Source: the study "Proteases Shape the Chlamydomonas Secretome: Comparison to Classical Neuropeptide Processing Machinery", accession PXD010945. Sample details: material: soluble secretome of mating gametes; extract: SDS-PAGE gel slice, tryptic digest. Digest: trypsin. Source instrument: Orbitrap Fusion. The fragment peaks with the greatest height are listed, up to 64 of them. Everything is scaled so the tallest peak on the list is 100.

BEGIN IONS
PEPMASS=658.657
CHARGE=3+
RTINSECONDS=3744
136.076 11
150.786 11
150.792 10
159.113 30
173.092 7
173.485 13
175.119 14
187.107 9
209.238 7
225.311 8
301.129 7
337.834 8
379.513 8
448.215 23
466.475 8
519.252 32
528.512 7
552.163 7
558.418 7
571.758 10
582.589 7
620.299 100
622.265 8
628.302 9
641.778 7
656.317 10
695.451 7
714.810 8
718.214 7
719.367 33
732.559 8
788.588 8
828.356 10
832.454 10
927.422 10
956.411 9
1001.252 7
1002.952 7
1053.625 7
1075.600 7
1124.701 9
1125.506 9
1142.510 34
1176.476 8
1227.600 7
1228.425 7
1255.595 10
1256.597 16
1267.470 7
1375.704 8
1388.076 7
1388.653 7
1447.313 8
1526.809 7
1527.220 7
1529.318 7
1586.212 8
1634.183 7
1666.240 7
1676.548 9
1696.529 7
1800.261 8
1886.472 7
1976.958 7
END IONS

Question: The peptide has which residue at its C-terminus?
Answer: Arginine, written R.

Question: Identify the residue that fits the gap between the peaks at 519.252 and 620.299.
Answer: The residue matching the gap of 101.047 is threonine (T), residue mass 101.048.

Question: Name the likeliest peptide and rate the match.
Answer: SVVYHPDESQLVTAGTDR - very high

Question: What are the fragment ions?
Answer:
ion	m/z
imm Y	136.08
a2	159.11
internal TA	173.09
y1	175.12
b2	187.11
internal YH	301.13
y4	448.22
y5	519.25
b10 2+	571.76
y6	620.30
b11 2+	628.30
y7	719.37
y8	832.45
b8	927.42
b10	1142.51
a11	1227.60
b11	1255.60
y13	1388.65

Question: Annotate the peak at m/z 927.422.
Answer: It is b8 at m/z 927.422: the first 8 residues (SVVYHPDE), charge 1+.

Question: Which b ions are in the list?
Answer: b2, b8, b10 and b11.

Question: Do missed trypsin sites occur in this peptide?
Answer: Missed cleavages: none.

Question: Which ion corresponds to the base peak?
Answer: You are looking at y6 at m/z 620.299, which corresponds to the last 6 residues (TAGTDR), charge 1+.